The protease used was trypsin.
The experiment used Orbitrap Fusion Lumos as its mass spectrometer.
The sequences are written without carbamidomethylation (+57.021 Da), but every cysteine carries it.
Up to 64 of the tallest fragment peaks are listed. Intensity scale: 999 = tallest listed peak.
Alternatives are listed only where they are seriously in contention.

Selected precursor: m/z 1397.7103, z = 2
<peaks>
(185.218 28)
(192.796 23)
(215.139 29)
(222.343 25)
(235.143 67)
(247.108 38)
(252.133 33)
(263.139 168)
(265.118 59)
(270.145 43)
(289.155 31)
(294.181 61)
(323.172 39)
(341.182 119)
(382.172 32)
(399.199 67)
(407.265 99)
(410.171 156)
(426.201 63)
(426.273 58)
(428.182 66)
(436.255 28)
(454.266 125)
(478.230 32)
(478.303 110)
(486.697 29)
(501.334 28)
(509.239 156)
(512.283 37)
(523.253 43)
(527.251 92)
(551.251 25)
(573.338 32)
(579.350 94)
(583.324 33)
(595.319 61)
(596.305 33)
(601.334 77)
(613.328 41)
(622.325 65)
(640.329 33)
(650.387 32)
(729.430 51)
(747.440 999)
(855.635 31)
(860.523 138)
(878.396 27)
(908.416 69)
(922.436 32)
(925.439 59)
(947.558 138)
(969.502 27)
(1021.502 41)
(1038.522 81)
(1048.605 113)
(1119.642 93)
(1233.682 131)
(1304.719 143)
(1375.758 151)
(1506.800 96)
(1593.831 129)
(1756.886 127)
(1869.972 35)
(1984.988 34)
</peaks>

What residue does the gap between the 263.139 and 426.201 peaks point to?
Gap: 163.062 | Match: tyrosine (Y) | Residue mass: 163.063

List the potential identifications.
VYYTIGNNIYSMAANATSLPATALFK, 0.99

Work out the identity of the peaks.
y(2)	294.18
y(3)	407.27
y(4)	478.30
y(5)	579.35
y(6)	650.39
y(7)	747.44
y(8)	860.52
y(9)	947.56
y(10)	1048.61
y(11)	1119.64
y(12)	1233.68
y(13)	1304.72
y(14)	1375.76
y(15)	1506.80
y(16)	1593.83
y(17)	1756.89
y(18)	1869.97
b(2)	263.14
b(3)	426.20
b(4)	527.25
b(5)	640.33
b(8)	925.44
b(9)	1038.52
y(7)-H2O	729.43
b(4)-H2O	509.24
b(5)-H2O	622.33
b(8)-NH3	908.42
b(9)-NH3	1021.50
a(2)	235.14
internal TI	215.14
internal YT-H2O	247.11
internal PAT-H2O	252.13
internal YT	265.12
internal PAT	270.15
internal PATA	341.18
internal IGNN	399.20
internal YYT-H2O	410.17
internal YYT	428.18
internal PATAL	454.27
internal NIYS	478.23
internal PATALF	601.33

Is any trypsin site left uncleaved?
Missed cleavages: none.

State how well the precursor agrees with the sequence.
The m/z calculates to 1397.7097, so the error is +0.5 ppm.